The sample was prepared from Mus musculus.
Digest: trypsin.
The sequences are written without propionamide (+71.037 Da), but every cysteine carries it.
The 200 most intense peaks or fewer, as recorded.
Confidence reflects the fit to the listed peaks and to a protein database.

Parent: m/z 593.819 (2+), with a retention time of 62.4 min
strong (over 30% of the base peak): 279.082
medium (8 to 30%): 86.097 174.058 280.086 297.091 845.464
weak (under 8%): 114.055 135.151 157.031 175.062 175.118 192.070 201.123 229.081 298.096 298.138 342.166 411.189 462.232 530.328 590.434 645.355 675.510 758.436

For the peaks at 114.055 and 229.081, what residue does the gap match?
Gap of 115.026 observed, consistent with residue mass 115.027 for aspartate (D).

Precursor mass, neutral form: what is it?
Taking the proton mass 1.00728 off the m/z and then multiplying by 2 gives 1185.623 Da.

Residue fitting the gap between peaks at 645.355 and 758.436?
Peak-to-peak difference 113.081; matches leucine or isoleucine (L/I), residue mass 113.084.

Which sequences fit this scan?
[Acetyl]-ADLSLDELIR, firm, 99%

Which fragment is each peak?
L/I immonium (86.097) | b1+ (114.055) | y1+ (175.118) | b2+ (229.081) | b3+ (342.166) | b4-H2O+ (411.189) | y4+ (530.328) | y5+ (645.355) | y6+ (758.436) | y7+ (845.464)